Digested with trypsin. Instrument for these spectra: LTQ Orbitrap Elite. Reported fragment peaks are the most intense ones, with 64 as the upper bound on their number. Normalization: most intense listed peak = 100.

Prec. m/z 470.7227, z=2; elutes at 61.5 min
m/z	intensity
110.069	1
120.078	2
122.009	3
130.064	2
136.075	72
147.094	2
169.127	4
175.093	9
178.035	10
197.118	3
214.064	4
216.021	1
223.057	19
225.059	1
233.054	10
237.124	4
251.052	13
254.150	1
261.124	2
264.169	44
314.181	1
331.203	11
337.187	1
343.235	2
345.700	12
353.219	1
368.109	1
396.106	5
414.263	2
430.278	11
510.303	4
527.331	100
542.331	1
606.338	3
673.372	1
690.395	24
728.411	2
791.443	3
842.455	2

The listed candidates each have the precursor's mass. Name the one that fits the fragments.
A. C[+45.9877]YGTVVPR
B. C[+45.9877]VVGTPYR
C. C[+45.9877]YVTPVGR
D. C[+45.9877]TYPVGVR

C[+45.9877]TYPVGVR, listed as D. The matched b and y ions number 1 for A, 1 for B, 2 for C and 7 for D.

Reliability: confident
Annotated peaks: 527.331: y(5), 136.075: Imm-Y, 264.169: y(5)^2, 690.395: y(6), 223.057: a(2), 251.052: b(2), 345.700: y(6)^2, 430.278: y(4), 396.106: b(3)-H2O, 510.303: y(5)-NH3, 122.009: a(1), 791.443: y(7), 261.124: internal YP, 314.181: y(3)-NH3, 337.187: y(6)-NH3^2, 353.219: internal PVGV, 673.372: y(6)-NH3, 254.150: internal PVG